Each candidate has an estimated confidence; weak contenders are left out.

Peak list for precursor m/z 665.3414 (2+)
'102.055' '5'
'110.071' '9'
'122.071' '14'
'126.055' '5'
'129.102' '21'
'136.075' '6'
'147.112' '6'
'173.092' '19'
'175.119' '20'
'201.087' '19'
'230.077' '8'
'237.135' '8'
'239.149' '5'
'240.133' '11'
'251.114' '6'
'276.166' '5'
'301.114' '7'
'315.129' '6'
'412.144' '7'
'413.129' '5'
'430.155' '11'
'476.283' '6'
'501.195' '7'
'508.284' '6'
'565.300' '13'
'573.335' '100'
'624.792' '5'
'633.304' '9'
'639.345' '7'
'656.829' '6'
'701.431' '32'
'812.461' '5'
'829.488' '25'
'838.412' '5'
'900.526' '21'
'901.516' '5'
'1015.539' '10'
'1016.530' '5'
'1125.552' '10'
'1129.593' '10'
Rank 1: AENDAQKPSLTR (firm)
Mods: none
Elemental formula: C54H92N18O21
Calculated monoisotopic mass: 1328.6684 Da
Intensity explained: 70%
Bonds covered: 9 of 11
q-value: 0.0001
From protein: ATP-binding cassette sub-family C member 4 (ABCC4, O15439)
Residues: 71-82
Species: Homo sapiens
Order not shown by the fragments: A1-E2, S9-L10
What each peak is:
'102.055' '5' "E immonium"
'110.071' '9' "none"
'122.071' '14' "none"
'126.055' '5' "none"
'129.102' '21' "none"
'136.075' '6' "none"
'147.112' '6' "none"
'173.092' '19' "a2"
'175.119' '20' "y1"
'201.087' '19' "b2"
'230.077' '8' "internal ND"
'237.135' '8' "none"
'239.149' '5' "none"
'240.133' '11' "none"
'251.114' '6' "none"
'276.166' '5' "y2"
'301.114' '7' "internal NDA"
'315.129' '6' "b3"
'412.144' '7' "b4-H2O"
'413.129' '5' "b4-NH3"
'430.155' '11' "b4"
'476.283' '6' "y4"
'501.195' '7' "b5"
'508.284' '6' "y9++"
'565.300' '13' "y10++"
'573.335' '100' "y5"
'624.792' '5' "none"
'633.304' '9' "none"
'639.345' '7' "none"
'656.829' '6' "p-NH3++"
'701.431' '32' "y6"
'812.461' '5' "y7-NH3"
'829.488' '25' "y7"
'838.412' '5' "none"
'900.526' '21' "y8"
'901.516' '5' "none"
'1015.539' '10' "none"
'1016.530' '5' "none"
'1125.552' '10' "none"
'1129.593' '10' "y10"

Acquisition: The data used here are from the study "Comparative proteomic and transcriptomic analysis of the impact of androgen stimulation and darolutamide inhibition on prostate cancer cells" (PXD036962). The sample material stems from Homo sapiens. Sample details: strain: VCaP; material: prostate cancer cell line. The sample was digested using trypsin. Instrument: Q Exactive Plus, HCD.